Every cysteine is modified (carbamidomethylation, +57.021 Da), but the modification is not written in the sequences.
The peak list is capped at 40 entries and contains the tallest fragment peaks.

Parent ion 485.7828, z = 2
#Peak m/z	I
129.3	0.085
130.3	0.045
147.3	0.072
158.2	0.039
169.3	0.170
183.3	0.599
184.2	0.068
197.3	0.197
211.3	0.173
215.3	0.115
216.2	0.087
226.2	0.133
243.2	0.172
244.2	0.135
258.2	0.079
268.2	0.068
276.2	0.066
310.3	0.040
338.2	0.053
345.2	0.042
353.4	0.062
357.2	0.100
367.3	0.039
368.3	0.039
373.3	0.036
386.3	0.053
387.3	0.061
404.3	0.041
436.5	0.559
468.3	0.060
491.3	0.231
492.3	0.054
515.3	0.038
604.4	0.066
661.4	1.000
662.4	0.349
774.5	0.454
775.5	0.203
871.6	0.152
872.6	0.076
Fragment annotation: [(129.3, "y1-H2O"), (147.3, "y1"), (169.3, "a2"), (197.3, "b2"), (258.2, "y2-H2O"), (276.2, "y2"), (310.3, "b3"), (367.3, "b4"), (386.3, "y3-H2O"), (387.3, "y3-NH3"), (404.3, "y3"), (436.5, "y8^2+"), (491.3, "y4"), (492.3, "y4 isotope"), (604.4, "y5"), (661.4, "y6"), (662.4, "y6 isotope"), (774.5, "y7"), (775.5, "y7 isotope"), (871.6, "y8"), (872.6, "y8 isotope")]
Leading candidate: VPIGISQEK
Certainty: 99%
Runners-up: n/a
PTMs: none
Formula: C43H75N11O14
Share of listed intensity explained: 66%
Bonds covered: 8 of 8
Protein: Complex 1 LYR protein domain-containing protein (Tb10.61.1790, Q388C0)
Position in protein: 499-507
Measured neutral mass: 969.551 Da
Order not shown by the fragments: none

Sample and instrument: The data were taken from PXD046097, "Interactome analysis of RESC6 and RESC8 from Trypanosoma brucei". The sample was sourced from Trypanosoma brucei. Sample conditions: strain: procyclic form 29-13; material: mitochondrial extract; extract: streptavidin pulldown of biotinylated proteins; genotype: RESC6-TurboID, RESC14 RNAi. The digest was prepared with trypsin. Peptides were fragmented with HCD and the spectra were recorded on Orbitrap Fusion Lumos. Expect fragment mass errors of up to 0.5 m/z.